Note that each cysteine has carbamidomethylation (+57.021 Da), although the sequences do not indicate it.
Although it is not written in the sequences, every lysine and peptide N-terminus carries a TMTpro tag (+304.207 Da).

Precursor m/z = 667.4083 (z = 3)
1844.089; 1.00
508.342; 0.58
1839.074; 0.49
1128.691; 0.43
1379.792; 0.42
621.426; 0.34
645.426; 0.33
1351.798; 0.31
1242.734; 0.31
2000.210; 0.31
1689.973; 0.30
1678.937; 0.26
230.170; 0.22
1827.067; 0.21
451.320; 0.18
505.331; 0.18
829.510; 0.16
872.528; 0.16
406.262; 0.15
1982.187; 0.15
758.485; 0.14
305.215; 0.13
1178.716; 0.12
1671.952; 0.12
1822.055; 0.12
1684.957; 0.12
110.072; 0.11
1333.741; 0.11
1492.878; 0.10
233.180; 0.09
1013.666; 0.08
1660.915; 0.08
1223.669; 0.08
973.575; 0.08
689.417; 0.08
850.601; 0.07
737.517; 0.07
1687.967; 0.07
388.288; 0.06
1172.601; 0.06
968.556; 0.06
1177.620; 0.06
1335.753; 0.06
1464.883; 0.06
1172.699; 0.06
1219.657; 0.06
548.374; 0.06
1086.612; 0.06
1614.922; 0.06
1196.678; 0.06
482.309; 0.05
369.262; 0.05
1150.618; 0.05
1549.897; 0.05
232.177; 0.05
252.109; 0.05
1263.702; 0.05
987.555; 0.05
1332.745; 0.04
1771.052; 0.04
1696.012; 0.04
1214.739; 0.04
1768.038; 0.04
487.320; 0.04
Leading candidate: KLYDNHLGK 50%; or KLYDNHIGK 50%
I/L variants: identical fragment masses.
Marked peaks, taking the likeliest candidate: 508.342: y2; 1128.691: b4; 1379.792: b6; 621.426: y3; 1351.798: a6; 1242.734: b5; 2000.210: parent; 451.320: y1; 872.528: y5; 758.485: y4; 305.215: tag ion; 110.072: Imm-H; 1492.878: b7; 1013.666: b3; 850.601: b2; 737.517: b1; 1464.883: a7; 369.262: b1^2; 1150.618: y7; 1549.897: b8; 1263.702: y8; 987.555: y6; 1214.739: a5

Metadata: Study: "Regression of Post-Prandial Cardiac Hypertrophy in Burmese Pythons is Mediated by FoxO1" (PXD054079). Sample origin: Python bivittatus. The sample: material: heart ventricle tissue; mixed: pooled feeding timepoints (TMT multiplex). Digested with trypsin. Instrument: Q Exactive HF-X. These are deconvoluted peaks, so an ion of higher charge, the precursor included, can appear at its 1+ m/z.